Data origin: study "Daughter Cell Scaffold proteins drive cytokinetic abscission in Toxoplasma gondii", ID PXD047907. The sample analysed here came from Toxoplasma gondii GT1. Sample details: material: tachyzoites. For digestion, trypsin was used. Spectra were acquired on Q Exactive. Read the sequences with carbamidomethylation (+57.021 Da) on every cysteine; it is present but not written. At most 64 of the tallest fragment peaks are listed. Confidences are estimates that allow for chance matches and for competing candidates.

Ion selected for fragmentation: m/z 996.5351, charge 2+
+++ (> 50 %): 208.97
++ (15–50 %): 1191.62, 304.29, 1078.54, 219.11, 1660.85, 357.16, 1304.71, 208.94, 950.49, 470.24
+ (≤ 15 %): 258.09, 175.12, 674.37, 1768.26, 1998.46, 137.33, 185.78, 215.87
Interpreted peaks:
| m/z | ion |
|---|---|
| 175.12 | y(1) +R |
| 674.37 | y(6) |
| 950.49 | y(8) +EF |
| 1078.54 | y(9) +Q |
| 1191.62 | y(10) +L |
| 1304.71 | y(11) +L |
| 1660.85 | y(14) +PCV |
| 219.11 | b(2) +AF |
| 258.09 | internal-PC |
| 357.16 | internal-PCV |
| 470.24 | internal-LPCV |
Interpretation: AFLPCVLLQEFSLAVER
Certainty: confident
Precursor error: +0.3 ppm | Explained intensity: 54% | Bonds covered: 8 of 16 | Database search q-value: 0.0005 | Neutral mass: 1991.056 Da | Residues whose order the peaks leave open: A1-F2, P4-V6, E10-F11, S12-E16